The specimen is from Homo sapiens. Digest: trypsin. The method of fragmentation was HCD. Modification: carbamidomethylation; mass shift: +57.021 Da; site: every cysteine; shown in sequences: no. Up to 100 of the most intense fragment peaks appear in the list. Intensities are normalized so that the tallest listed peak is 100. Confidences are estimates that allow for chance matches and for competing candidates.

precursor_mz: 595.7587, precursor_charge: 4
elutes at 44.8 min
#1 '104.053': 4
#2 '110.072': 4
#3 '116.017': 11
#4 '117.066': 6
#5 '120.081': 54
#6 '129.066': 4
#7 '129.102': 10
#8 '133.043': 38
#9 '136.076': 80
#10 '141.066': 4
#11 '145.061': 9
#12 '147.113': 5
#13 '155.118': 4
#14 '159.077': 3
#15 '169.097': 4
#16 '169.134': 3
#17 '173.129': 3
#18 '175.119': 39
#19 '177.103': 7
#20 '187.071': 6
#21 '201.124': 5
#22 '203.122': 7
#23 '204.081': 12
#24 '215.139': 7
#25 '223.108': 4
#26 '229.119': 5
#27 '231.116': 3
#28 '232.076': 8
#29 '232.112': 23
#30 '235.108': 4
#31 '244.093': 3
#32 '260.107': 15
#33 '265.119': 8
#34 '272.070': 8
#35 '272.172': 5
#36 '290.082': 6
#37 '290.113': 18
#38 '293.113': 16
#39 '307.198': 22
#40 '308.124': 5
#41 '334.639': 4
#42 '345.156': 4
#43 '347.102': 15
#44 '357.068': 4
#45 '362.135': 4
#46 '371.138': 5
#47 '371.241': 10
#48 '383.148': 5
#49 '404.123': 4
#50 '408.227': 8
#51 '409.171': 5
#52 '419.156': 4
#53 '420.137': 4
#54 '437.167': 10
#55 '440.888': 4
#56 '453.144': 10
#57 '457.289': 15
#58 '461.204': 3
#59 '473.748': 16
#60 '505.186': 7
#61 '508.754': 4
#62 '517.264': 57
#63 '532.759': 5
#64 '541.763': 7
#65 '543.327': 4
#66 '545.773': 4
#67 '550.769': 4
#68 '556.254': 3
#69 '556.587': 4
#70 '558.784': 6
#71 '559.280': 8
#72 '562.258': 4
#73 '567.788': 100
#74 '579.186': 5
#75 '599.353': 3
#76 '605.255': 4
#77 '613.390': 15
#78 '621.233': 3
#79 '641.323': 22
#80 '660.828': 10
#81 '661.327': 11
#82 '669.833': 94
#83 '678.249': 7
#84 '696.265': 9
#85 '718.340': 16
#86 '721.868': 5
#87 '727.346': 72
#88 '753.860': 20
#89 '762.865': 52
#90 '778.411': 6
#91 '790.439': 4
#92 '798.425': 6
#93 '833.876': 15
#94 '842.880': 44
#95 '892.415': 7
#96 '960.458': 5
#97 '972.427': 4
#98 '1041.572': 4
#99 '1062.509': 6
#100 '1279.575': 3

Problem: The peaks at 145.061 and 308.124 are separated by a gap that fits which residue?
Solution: A difference of 163.063 is observed; it matches tyrosine (Y), residue mass 163.063.

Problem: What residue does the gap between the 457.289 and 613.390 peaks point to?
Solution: The match is arginine (R): gap 156.101, residue mass 156.101.

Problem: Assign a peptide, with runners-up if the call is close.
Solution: GSYECVCADGFTSMSDRPGKR
ID confidence: 0.99

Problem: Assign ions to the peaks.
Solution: 104.053 [M immonium] | 117.066 [a2] | 120.081 [F immonium] | 133.043 [C(cam) immonium] | 136.076 [Y immonium] | 145.061 [b2] | 159.077 [internal AD-CO] | 175.119 [y1] | 187.071 [internal AD] | 204.081 [internal CA-CO] | 232.076 [internal CA] | 232.112 [internal CV-CO] | 244.093 [internal ADG] | 260.107 [internal CV] | 265.119 [internal YE-CO] | 272.070 [internal EC-H2O] | 290.082 [internal EC] | 290.113 [b3-H2O] | 293.113 [internal YE] | 307.198 [y5++] | 308.124 [b3] | 347.102 [internal CAD] | 404.123 [internal CADG] | 408.227 [y7++] | 409.171 [a4] | 419.156 [b4-H2O] | 420.137 [internal CVC] | 437.167 [b4] | 453.144 [internal YEC] | 457.289 [y4] | 473.748 [y8++] | 508.754 [y9-NH3++] | 517.264 [y9++] | 558.784 [y10-H2O++] | 559.280 [y10-NH3++] | 562.258 [y15+++] | 567.788 [y10++] | 579.186 [b5-H2O] | 613.390 [y5] | 641.323 [y11++] | 660.828 [y12-H2O++] | 661.327 [y12-H2O++ isotope] | 669.833 [y12++] | 678.249 [b6-H2O] | 696.265 [b6] | 718.340 [y13-H2O++] | 727.346 [y13++] | 753.860 [y14-H2O++] | 762.865 [y14++] | 798.425 [y7-NH3] | 833.876 [y15-H2O++] | 842.880 [y15++] | 892.415 [y16++] | 972.427 [y17++]

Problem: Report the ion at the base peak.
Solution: The peak at m/z 567.788 is assigned to y10++, which represents the last 10 residues (TSMSDRPGKR), charge 2+.

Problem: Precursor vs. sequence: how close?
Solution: The m/z calculates to 595.7583, so the error is +0.6 ppm.

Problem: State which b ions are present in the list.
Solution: b2, b3, b4 and b6.